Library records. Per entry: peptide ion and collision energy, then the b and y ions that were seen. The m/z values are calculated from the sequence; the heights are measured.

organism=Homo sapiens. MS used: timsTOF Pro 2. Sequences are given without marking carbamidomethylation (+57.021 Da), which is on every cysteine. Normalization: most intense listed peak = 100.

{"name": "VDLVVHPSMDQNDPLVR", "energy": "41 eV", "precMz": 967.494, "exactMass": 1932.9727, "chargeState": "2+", "mz": [274.19,427.26,484.32,663.38,956.48], "rel": [84.8,37.3,100.0,18.6,44.1], "label": ["y2","b4","y4","b6","y8"]}

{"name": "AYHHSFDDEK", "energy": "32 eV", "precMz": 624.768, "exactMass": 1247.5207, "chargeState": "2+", "mz": [276.16,372.17,391.18,506.21,509.23,596.26,653.28,740.31,743.33,858.35,877.37,973.38,1014.43], "rel": [27.9,100.0,45.6,43.5,51.0,34.0,29.2,46.3,38.1,7.5,42.2,15.0,28.6], "label": ["y2","b3","y3","y4","b4","b5","y5","y6","b6","b7","y7","b8","y8"]}

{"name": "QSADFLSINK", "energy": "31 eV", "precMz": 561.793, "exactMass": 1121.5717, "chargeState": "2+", "mz": [261.16,374.24,461.27,574.36,662.31,721.42,749.35,836.45,907.49,994.52], "rel": [42.6,79.6,83.3,75.9,42.6,100.0,66.7,53.7,18.5,77.8], "label": ["y2","y3","y4","y5","b6","y6","b7","y7","y8","y9"]}

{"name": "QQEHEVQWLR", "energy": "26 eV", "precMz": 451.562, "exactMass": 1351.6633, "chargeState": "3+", "mz": [288.20,474.28,484.26,523.23,548.78,602.34,652.27,701.41,751.34,830.45,967.51], "rel": [67.9,100.0,82.1,82.1,57.1,98.2,62.5,46.4,37.5,41.1,58.9], "label": ["y2","y3","y7 2+","b4","y8 2+","y4","b5","y5","b6","y6","y7"]}

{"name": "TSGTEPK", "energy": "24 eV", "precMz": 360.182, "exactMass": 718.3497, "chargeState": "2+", "mz": [244.17,246.11,474.26,531.28,618.31], "rel": [50.6,62.0,38.0,69.6,100.0], "label": ["y2","b3","y4","y5","y6"]}

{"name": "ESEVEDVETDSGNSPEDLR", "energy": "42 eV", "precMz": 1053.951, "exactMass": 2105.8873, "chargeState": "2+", "mz": [288.20,346.12,403.23,445.19,574.24,629.33,689.26,716.36,788.33,887.42,917.37,974.45,1018.42,1089.48,1190.53], "rel": [44.8,55.2,17.2,48.3,46.6,100.0,96.5,72.4,44.8,44.8,67.2,74.1,17.2,39.6,41.4], "label": ["y2","b3","y3","b4","b5","y5","b6","y6","b7","y8","b8","y9","b9","y10","y11"]}

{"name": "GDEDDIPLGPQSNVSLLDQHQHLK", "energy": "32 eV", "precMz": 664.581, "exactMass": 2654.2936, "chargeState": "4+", "mz": [260.20,302.10,395.72,397.26,417.13,525.31,532.15,566.32,609.83,645.24,659.37,662.37,716.39,742.29,759.90,790.43,823.93,855.37,872.46,900.97,905.46,957.51,1006.04,1018.54], "rel": [38.2,13.6,27.8,30.4,24.1,12.0,100.0,23.0,38.7,29.8,33.0,6.8,23.6,22.5,58.6,12.0,21.5,16.2,36.1,50.2,17.8,12.0,24.6,14.7], "label": ["y2","b3","y6 2+","y3","b4","y4","b5","y9 2+","y10 2+","b6","y11 2+","y5","y12 2+","b7","y13 2+","y6","y14 2+","b8","y15 2+","y16 2+","y7","y17 2+","y18 2+","y8"]}

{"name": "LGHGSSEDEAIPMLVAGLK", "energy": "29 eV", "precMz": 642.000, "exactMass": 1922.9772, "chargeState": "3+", "mz": [388.26,392.17,414.75,456.69,471.30,487.32,492.21,539.26,548.75,600.41,668.30,719.34,731.45,783.33,828.50,912.37,941.59,983.41,1012.62,1096.49], "rel": [47.6,47.6,100.0,72.8,39.8,37.9,74.8,30.1,53.4,43.7,20.4,24.3,23.3,35.9,89.3,42.7,33.0,50.5,28.1,44.7], "label": ["y4","b8 2+","y8 2+","b9 2+","y9 2+","y5","b10 2+","b6","b11 2+","y6","b7","b14 2+","y7","b8","y8","b9","y9","b10","y10","b11"]}

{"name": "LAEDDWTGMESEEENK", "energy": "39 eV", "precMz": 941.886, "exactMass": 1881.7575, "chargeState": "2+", "mz": [261.16,314.17,390.20,429.20,519.24,544.22,648.28,730.30,735.32,831.35,864.36,1052.42,1153.47], "rel": [52.1,20.8,77.1,27.1,100.0,62.5,45.8,75.0,27.1,20.8,56.2,83.3,27.1], "label": ["y2","b3","y3","b4","y4","b5","y5","b6","y6","b7","y7","y9","y10"]}

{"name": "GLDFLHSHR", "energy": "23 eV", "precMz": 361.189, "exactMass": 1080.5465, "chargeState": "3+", "mz": [268.64,312.18,325.18,398.71,399.21,456.23,536.27,649.35,796.42], "rel": [56.1,21.4,63.3,44.9,90.8,100.0,76.5,26.5,27.5], "label": ["y4 2+","y2","y5 2+","y6 2+","y3","y7 2+","y4","y5","y6"]}

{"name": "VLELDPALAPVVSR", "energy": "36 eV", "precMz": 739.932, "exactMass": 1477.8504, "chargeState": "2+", "mz": [213.16,342.20,361.22,455.29,557.34,570.31,628.38,667.37,738.40,741.46,812.50,851.49,909.55,922.52,1024.58,1118.65,1137.66,1266.71], "rel": [19.5,52.0,15.1,41.0,66.7,100.0,60.3,6.2,13.8,25.2,14.3,12.0,94.5,5.2,33.8,5.5,5.7,10.1], "label": ["b2","b3","y3","b4","y5","b5","y6","b6","b7","y7","y8","b8","y9","b9","y10","b11","y11","y12"]}

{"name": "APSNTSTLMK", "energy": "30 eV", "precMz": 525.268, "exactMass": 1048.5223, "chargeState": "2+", "mz": [256.13,278.15,391.24,471.22,492.29,558.25,579.32], "rel": [26.7,50.0,13.6,21.9,16.0,13.1,100.0], "label": ["b3","y2","y3","b5","y4","b6","y5"]}

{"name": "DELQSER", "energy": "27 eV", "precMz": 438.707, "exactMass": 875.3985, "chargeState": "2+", "mz": [245.08,304.16,358.16,391.19,486.22,519.25,632.34,702.29,761.38], "rel": [54.2,11.5,15.9,44.9,5.3,100.0,91.7,4.4,9.3], "label": ["b2","y2","b3","y3","b4","y4","y5","b6","y6"]}